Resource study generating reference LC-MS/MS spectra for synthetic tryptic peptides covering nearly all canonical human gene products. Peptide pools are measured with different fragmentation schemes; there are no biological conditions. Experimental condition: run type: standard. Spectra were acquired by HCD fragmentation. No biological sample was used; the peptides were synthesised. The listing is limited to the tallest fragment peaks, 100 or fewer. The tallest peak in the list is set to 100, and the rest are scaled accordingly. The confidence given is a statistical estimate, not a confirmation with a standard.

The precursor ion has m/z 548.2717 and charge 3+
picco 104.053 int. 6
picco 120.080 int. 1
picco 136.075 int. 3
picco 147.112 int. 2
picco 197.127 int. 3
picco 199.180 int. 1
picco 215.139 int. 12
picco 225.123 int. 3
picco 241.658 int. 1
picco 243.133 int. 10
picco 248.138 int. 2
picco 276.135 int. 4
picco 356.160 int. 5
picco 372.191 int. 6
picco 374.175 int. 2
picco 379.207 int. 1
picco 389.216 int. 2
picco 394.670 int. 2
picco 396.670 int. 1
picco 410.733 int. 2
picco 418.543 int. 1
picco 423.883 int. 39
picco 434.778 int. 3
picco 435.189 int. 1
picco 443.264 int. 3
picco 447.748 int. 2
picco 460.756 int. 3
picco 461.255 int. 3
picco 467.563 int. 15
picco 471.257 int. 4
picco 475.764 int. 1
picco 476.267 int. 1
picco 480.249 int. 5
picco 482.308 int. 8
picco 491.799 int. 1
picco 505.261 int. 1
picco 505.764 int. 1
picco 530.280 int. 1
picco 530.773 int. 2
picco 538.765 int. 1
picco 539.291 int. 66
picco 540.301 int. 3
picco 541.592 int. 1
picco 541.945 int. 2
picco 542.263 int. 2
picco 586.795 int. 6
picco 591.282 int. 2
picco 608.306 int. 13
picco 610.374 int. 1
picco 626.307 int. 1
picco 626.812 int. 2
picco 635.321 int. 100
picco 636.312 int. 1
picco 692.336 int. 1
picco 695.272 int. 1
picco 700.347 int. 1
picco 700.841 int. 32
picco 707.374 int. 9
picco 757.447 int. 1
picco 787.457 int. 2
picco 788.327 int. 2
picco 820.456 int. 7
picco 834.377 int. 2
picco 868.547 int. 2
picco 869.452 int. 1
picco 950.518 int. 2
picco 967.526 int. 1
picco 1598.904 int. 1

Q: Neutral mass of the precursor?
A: That works out to 1641.793 Da: (m/z − 1.00728) × 3.

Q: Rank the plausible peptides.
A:
1. EIMPYDHFQPLPR: confident

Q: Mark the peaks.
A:
* 104.053 = imm. M
* 120.080 = imm. F
* 136.075 = imm. Y
* 215.139 = a2
* 225.123 = b2-H2O
* 241.658 = y4++
* 243.133 = b2
* 248.138 = internal FQ-CO
* 276.135 = internal FQ
* 356.160 = b3-H2O
* 374.175 = b3
* 423.883 = y10+++
* 447.748 = y7++
* 467.563 = y11+++
* 482.308 = y4
* 505.261 = y8++
* 542.263 = parent-H2O+++
* 586.795 = y9++
* 626.812 = y10-NH3++
* 635.321 = y10++
* 700.841 = y11++